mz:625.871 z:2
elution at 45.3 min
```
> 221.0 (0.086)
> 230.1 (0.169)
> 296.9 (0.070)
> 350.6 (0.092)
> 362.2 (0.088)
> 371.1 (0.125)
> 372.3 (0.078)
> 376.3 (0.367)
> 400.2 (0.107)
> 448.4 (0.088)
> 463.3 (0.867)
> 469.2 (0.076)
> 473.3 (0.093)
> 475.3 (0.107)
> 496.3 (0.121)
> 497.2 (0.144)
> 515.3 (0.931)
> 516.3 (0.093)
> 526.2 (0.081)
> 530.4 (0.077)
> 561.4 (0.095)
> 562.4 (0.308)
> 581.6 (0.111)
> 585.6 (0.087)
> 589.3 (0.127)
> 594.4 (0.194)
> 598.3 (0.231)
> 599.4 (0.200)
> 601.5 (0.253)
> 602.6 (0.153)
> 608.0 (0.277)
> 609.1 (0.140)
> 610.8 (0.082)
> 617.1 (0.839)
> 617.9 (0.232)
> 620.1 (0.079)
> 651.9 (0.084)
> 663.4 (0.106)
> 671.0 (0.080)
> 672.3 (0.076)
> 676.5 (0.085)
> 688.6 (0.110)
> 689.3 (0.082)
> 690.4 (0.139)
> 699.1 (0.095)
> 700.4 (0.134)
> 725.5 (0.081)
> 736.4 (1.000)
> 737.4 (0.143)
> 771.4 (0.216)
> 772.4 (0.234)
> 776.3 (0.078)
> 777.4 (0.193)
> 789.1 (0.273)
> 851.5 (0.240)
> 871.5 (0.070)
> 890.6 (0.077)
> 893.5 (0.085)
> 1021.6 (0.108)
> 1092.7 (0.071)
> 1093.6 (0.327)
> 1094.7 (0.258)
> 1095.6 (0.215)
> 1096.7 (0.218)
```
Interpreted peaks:
| m/z | ion |
|---|---|
| 376.3 | y1 |
| 400.2 | b2 |
| 475.3 | y2 |
| 497.2 | b3-H2O |
| 515.3 | b3 |
| 516.3 | b3 iso1 |
| 562.4 | y3 |
| 617.1 | precursor-H2O++ |
| 672.3 | b5-NH3 |
| 689.3 | b5 |
| 736.4 | y5 |
| 737.4 | y5 iso1 |
| 776.3 | b6 |
| 851.5 | y6 |
Best hit: [+229.1629]-GIDSSSVK[+229.1629], very strong
Share of listed intensity explained: 37% | Bond coverage: 5 of 7 | From protein: Wee1-like protein kinase (WEE1, P30291) | Stretches of unproven order: G1-I2

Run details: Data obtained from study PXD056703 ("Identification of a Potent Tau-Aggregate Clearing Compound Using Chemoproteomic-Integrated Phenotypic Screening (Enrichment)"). The biological source of the sample is Homo sapiens. Sample conditions: strain: SH-SY5Y; material: cell lysate; extract: streptavidin enrichment of probe-labelled proteins. The proteins had been digested by trypsin. Mass spectrometer Orbitrap Fusion Lumos, fragmentation CID. Fragments were measured at unit resolution, so match them within 0.5 m/z.